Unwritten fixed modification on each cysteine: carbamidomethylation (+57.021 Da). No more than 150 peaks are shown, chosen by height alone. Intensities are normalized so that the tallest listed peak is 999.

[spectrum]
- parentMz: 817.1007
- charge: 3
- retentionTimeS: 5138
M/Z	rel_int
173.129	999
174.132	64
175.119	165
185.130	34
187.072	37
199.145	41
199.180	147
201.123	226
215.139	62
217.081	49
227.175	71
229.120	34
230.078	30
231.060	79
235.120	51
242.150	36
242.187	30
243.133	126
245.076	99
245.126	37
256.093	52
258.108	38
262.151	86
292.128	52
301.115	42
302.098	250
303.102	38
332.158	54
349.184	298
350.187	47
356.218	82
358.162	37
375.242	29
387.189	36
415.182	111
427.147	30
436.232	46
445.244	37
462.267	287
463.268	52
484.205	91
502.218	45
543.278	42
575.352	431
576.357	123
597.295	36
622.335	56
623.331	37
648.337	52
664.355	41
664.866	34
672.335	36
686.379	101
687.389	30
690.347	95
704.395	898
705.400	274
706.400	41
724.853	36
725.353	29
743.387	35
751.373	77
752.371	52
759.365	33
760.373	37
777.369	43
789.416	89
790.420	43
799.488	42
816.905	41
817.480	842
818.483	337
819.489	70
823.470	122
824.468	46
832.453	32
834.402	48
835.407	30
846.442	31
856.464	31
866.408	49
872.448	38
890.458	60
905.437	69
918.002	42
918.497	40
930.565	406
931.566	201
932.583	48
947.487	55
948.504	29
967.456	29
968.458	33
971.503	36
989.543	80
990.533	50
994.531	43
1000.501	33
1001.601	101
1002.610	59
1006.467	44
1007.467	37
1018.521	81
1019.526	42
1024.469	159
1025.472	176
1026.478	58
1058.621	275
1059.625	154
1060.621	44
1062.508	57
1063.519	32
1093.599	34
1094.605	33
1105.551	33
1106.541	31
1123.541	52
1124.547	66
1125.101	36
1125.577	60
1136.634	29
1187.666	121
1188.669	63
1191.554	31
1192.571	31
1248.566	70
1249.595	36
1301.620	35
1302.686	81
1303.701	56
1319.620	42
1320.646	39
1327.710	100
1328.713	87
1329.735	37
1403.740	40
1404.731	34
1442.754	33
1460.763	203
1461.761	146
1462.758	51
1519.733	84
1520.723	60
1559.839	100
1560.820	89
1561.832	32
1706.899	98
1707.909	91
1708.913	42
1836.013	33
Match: SIN[+0.9840]DAIKFVGTDEGALIEILSSR
Match confidence: strong, 95%
Close rivals: none found
PTMs: deamidation on N3; Calculated mass: 2448.2748 Da; Precursor error: +2.2 ppm; Share of listed intensity explained: 64%; Bonds covered: 18 of 22; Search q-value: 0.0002; Observed mass: 2448.280 Da; Residues the ladder does not order: S1-I2, N3-A5
Assignments: 175.119: y1; 262.151: y2; 349.184: y3; 462.267: y4; 575.352: y5; 704.395: y6; 930.565: y8; 1001.601: y9; 1058.621: y10; 1187.666: y11; 1302.686: y12; 1403.740: y13; 1460.763: y14; 1559.839: y15; 1706.899: y16; 918.002: y17^2; 1125.101: y21^2; 201.123: b2; 502.218: b5; 743.387: b7; 890.458: b8; 989.543: b9; 724.853: b14^2; 1519.733: b15; 760.373: b15^2; 245.126: y2-NH3; 332.158: y3-NH3; 445.244: y4-NH3; 686.379: y6-H2O; 1442.754: y14-H2O; 484.205: b5-H2O; 597.295: b6-H2O; 872.448: b8-H2O; 751.373: b15-H2O^2; 173.129: a2; 185.130: internal AI; 187.072: internal DA; 199.180: internal LI-CO; 215.139: internal IE-CO; 217.081: internal TD; 227.175: internal LI; 229.120: internal IN[+0.9840]; 231.060: internal N[+0.9840]D; 242.150: internal GAL; 242.187: internal IK; 243.133: internal IE; 245.076: internal DE; 258.108: internal EGA; 302.098: internal N[+0.9840]DA; 356.218: internal LIE; 375.242: internal KFV; 415.182: internal IN[+0.9840]DA; 174.132: a2 13C; 303.102: internal N[+0.9840]DA 13C; 350.187: y3 13C; 463.268: y4 13C; 576.357: y5 13C; 705.400: y6 13C; 706.400: y6 13C2; 725.353: b14^2 13C; 918.497: y17^2 13C; 931.566: y8 13C; 1002.610: y9 13C; 1059.625: y10 13C; 1060.621: y10 13C2; 1188.669: y11 13C; 1303.701: y12 13C; 1404.731: y13 13C; 1461.761: y14 13C; 1462.758: y14 13C2; 1707.909: y16 13C; 1708.913: y16 13C2

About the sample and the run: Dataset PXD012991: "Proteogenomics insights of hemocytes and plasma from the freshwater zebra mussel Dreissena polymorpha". Biological source: Dreissena polymorpha. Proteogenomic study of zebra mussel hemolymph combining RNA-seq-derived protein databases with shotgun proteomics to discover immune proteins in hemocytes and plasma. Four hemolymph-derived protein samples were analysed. Proteins run briefly into SDS-PAGE, excised as a single band, trypsin digested; peptides analysed by LC-MS/MS on a Q Exactive HF. The protein sample was treated with trypsin for digestion.